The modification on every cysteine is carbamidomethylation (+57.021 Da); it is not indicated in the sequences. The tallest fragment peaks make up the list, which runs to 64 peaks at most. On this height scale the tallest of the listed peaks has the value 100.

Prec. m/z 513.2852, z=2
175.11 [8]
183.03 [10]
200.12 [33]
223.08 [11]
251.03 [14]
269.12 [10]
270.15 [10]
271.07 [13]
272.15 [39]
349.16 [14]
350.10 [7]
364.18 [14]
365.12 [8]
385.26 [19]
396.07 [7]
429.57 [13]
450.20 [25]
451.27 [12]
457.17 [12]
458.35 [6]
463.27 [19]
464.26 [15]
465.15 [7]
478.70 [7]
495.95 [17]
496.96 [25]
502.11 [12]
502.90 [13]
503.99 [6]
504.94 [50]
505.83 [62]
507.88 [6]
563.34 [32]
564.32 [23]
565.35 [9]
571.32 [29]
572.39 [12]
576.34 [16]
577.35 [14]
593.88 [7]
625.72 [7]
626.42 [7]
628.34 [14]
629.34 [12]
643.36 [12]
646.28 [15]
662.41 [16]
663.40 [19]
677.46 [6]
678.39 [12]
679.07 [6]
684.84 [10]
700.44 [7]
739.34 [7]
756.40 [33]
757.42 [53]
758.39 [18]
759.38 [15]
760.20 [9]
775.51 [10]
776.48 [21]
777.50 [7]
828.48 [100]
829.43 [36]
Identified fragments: {"175.11": "y1 +R", "349.16": "y3 +SS", "450.20": "y4 +T", "563.34": "y5 +L", "662.41": "y6 +V", "775.51": "y7 +L", "251.03": "b2 +SY", "364.18": "b3 +L", "463.27": "b4 +V", "576.34": "b5 +L", "677.46": "b6 +T", "223.08": "a2"}
Peptide matches:
1. SYLVLTSSR (secure)
Mods: none
Chemical formula: C45H76N12O15
Intensity explained: 16%
Bond coverage: 6 of 8
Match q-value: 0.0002
From protein: Sulfotransferase (CHLRE_08g361300v5, A0A2K3DGJ2)
Protein positions: 218-226
Precursor neutral mass: 1024.556 Da
Residues whose order the peaks leave open: S1-Y2

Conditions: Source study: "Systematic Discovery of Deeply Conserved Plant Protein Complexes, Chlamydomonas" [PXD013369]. Source species: Chlamydomonas reinhardtii. Peptides were generated by digestion with trypsin. The fragment scans are low resolution (about ±0.5 m/z).